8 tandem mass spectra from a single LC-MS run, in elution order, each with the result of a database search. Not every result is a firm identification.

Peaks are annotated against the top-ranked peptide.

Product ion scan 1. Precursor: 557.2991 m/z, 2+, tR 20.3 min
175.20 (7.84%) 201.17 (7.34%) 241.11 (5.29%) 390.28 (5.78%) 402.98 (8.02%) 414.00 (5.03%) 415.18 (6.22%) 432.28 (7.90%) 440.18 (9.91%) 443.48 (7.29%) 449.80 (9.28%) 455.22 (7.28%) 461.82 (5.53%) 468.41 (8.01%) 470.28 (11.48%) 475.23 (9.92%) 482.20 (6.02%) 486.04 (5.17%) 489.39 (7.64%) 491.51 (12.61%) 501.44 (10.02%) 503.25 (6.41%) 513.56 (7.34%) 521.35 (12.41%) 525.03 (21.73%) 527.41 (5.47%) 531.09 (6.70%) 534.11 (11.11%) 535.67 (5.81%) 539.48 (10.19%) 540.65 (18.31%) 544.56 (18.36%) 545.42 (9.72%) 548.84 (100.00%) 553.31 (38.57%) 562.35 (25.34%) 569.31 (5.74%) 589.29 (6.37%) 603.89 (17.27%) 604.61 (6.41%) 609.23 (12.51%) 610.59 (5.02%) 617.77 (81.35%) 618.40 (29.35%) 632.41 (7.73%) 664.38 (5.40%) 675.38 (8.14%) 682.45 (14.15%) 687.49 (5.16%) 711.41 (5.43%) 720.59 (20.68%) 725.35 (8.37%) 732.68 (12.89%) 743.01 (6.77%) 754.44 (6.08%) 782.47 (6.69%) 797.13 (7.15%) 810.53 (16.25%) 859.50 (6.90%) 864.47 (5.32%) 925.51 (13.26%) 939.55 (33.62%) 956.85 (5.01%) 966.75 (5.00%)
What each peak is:
175.20: y1
545.42: y5
966.75: y8
569.31: b4
939.55: b8
470.28: b8^2
527.41: y5-H2O
782.47: a7
682.45: y6 or b5
810.53: y7 or b7
Sequences that fit: {"FRQHLAGER": "65%"}

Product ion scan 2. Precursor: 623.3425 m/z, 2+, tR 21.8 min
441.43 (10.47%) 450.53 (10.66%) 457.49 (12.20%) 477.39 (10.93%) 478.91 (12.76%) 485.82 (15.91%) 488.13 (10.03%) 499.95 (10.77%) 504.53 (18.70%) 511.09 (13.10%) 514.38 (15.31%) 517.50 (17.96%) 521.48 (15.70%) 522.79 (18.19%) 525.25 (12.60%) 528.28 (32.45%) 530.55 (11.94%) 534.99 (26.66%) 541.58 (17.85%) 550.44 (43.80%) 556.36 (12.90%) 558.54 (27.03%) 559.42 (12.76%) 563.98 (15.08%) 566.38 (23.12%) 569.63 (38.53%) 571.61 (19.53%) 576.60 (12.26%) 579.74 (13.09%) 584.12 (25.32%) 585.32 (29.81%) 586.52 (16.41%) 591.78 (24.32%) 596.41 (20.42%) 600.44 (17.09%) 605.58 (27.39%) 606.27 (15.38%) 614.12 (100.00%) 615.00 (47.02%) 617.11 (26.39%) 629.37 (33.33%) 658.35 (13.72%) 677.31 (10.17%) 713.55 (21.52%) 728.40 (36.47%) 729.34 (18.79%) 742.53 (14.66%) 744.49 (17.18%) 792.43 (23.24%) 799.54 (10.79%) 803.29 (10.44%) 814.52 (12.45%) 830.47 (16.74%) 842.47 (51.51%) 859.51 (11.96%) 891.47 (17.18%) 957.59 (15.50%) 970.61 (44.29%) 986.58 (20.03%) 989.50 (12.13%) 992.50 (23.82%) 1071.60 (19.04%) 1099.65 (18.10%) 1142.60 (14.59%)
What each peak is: nothing assigned
Sequences that fit: not identified

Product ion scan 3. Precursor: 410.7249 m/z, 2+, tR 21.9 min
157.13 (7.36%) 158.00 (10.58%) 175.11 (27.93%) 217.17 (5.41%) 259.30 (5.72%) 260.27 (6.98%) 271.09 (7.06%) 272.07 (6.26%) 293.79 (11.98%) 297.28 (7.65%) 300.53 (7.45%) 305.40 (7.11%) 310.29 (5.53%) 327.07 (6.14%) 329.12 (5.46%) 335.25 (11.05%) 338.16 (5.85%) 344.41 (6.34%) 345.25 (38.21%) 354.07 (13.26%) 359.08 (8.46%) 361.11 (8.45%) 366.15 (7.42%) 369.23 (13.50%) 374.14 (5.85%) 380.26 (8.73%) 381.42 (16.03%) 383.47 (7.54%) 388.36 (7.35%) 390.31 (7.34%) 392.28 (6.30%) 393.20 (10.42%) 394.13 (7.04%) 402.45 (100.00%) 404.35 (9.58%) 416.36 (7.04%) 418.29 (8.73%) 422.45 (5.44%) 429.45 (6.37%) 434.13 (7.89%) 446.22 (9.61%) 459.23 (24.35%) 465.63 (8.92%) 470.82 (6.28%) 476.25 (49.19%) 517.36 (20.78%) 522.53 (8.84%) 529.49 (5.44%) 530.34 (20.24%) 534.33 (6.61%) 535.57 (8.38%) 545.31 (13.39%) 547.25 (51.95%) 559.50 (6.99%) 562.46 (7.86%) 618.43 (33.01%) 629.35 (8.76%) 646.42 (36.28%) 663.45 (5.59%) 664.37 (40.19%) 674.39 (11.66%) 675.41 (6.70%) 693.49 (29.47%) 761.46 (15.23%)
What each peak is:
175.11: y1
345.25: y3
517.36: y5
664.37: y6
361.11: b3
476.25: b4
547.25: b5
646.42: b6
157.13: y1-H2O
459.23: b4-NH3
530.34: b5-NH3
629.35: b6-NH3
Sequences that fit: {"RFGDAVR": "95%"}
Formula: C35H57N13O10; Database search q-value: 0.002

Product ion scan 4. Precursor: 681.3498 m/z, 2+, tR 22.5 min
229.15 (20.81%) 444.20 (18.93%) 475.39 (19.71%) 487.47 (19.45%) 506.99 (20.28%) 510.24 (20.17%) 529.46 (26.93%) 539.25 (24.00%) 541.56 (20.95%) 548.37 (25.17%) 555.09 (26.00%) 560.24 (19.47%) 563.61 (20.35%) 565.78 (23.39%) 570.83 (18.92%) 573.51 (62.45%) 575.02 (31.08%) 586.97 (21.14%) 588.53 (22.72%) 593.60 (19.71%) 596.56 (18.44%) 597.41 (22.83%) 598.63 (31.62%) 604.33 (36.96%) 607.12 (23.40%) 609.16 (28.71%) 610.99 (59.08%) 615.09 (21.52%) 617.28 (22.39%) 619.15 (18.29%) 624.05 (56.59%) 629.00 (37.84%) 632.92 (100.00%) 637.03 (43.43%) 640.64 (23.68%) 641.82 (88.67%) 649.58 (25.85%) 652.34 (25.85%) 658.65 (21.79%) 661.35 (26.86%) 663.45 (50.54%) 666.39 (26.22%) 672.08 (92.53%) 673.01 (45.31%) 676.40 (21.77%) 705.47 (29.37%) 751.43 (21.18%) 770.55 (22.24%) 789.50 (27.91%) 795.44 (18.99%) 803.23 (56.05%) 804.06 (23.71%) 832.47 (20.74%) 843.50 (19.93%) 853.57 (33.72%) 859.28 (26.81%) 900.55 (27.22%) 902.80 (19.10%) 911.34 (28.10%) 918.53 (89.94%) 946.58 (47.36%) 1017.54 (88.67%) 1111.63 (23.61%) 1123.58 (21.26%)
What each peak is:
548.37: y5
661.35: y6
789.50: y7
918.53: y8
1017.54: y9
624.05: y11^2
444.20: b4
900.55: y8-H2O
573.51: y10^2 or b5
672.08: p-H2O^2
Sequences that fit: {"DTKVEQLQSEGK": "80%"}

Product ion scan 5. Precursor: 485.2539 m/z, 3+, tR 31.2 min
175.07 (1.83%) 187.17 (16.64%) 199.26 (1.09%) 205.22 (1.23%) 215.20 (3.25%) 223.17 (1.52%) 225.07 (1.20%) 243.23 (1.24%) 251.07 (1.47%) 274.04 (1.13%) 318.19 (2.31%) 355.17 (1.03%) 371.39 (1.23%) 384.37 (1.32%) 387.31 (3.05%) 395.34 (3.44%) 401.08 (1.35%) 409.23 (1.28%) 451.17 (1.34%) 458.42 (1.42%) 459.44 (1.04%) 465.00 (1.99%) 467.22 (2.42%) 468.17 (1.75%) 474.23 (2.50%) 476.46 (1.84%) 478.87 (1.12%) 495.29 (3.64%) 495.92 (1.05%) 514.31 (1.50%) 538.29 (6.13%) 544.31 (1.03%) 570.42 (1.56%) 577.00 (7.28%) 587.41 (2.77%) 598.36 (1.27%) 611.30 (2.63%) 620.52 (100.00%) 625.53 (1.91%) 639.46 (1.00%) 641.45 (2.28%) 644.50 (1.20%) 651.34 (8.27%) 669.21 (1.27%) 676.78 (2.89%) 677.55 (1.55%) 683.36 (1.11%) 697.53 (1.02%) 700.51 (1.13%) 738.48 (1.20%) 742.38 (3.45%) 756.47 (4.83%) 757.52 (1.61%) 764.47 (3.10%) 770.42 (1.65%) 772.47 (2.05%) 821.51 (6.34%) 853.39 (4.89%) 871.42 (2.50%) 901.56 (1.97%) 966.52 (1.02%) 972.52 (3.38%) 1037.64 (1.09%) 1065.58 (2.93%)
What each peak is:
387.31: y3
395.34: y6^2
495.29: y8^2
577.00: y9^2
620.52: y10^2
676.78: y11^2
215.20: b2
641.45: y5-NH3
772.47: y6-NH3
972.52: y8-NH3
611.30: y10-H2O^2
187.17: a2
Sequences that fit: {"TLSYAEMRDIVR": "99%"}
Formula: C62H104N18O20S; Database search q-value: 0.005

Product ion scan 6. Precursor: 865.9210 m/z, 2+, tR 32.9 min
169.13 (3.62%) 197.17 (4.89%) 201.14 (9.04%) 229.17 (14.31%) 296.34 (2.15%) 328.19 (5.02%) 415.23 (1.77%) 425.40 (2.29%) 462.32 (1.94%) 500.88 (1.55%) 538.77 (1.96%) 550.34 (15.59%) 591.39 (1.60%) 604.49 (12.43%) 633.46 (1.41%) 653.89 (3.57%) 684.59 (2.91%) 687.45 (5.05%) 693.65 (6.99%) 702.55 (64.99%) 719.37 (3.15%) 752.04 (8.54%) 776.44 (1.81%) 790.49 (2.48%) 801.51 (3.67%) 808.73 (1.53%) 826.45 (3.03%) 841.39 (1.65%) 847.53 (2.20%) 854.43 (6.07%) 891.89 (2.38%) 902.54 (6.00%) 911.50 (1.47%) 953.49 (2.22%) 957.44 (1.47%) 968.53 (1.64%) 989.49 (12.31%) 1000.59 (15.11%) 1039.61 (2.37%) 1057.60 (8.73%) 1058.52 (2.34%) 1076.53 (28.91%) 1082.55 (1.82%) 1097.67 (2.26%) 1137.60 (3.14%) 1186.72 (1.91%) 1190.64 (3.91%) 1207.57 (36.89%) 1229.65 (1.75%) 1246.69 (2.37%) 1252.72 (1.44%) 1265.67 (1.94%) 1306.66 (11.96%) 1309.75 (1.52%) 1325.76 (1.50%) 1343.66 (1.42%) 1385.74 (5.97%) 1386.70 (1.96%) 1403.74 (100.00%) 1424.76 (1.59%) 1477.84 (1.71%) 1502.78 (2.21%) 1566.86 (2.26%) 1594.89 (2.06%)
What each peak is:
550.34: y4
687.45: y5
989.49: y8
1076.53: y9
1207.57: y10
604.49: y10^2
1306.66: y11
653.89: y11^2
1403.74: y12
702.55: y12^2
1502.78: y13
752.04: y13^2
229.17: b2
328.19: b3
425.40: b4
1190.64: y10-NH3
1385.74: y12-H2O
201.14: a2
Sequences that fit: {"DIVPVMSSTNHPFMR": "99%"}
Formula: C75H119N21O22S2; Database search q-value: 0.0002

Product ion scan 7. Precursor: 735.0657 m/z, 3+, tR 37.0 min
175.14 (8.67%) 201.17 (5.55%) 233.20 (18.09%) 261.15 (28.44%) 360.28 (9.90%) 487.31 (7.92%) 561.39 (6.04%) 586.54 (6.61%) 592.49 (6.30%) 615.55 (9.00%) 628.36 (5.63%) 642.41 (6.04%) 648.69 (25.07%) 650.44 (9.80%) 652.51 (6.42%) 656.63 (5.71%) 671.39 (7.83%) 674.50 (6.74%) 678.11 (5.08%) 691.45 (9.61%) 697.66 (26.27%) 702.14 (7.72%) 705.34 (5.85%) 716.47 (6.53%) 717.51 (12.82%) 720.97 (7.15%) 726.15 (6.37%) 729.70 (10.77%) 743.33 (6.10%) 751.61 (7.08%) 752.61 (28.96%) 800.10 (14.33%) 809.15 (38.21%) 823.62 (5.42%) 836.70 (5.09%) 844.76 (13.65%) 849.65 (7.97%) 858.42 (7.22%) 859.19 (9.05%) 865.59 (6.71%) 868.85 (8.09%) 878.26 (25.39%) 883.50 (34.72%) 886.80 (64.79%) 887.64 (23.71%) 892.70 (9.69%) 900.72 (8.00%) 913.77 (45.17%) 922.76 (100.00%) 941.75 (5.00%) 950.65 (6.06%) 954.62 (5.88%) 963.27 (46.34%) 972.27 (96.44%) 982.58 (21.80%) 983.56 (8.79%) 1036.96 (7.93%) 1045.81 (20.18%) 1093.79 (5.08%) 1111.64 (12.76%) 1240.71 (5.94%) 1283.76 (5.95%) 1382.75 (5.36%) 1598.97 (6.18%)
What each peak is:
175.14: y1
561.39: y4
702.14: y11^2
752.61: y12^2
809.15: y13^2
858.42: y14^2
922.76: y16^2
615.55: y16^3
972.27: y17^2
648.69: y17^3
697.66: y18^3
261.15: b2
360.28: b3
886.80: b16^2
628.36: y10-H2O^2
800.10: y13-H2O^2
849.65: y14-H2O^2
913.77: y16-H2O^2
963.27: y17-H2O^2
233.20: a2
1045.81: y18^2 or y8
Sequences that fit: {"LFVAGVLTEVERVNDETRR": "98%"}
Formula: C95H159N29O31; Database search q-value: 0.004

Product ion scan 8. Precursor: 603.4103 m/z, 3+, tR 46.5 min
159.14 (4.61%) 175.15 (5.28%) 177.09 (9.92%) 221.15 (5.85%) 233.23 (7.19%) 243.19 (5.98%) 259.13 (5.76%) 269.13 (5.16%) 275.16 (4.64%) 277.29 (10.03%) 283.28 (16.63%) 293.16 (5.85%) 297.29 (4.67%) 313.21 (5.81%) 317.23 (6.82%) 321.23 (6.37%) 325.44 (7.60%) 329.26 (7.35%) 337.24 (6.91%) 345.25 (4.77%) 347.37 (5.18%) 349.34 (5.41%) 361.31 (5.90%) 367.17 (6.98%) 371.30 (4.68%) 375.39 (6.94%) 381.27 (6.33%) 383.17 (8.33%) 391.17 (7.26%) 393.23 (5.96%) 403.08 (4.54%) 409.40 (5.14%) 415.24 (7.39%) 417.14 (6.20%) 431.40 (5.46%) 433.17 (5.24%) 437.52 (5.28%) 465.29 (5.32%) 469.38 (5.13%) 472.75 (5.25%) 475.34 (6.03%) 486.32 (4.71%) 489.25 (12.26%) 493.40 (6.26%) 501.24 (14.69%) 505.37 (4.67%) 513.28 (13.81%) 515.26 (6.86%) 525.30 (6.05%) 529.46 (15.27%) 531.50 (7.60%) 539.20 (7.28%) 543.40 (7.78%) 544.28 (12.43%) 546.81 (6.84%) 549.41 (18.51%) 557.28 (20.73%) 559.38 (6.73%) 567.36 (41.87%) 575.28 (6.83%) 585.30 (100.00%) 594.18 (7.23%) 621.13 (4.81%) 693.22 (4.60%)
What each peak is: nothing assigned
Sequences that fit: no reliable match

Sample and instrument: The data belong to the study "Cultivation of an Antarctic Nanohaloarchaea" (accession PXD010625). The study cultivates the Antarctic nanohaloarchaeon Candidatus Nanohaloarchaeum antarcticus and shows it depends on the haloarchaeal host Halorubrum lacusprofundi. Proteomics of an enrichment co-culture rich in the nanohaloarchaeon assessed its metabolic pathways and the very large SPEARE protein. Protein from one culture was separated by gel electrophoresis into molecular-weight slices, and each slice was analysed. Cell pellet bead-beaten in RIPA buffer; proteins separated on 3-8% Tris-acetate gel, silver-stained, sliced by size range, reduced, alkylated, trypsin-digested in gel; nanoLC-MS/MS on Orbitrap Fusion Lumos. Sample conditions: run type: fraction series; organism: Candidatus Nanohaloarchaeum antarcticus with Halorubrum lacusprofundi (enrichment co-culture); material: cells (whole cell protein extract); extract: SDS-PAGE gel slice, in-gel trypsin digest; fraction: gel slice 95-175 kDa. The proteins were cleaved with trypsin. The instrument used was Orbitrap Fusion Lumos. The fragment scans are low resolution (about ±0.5 m/z).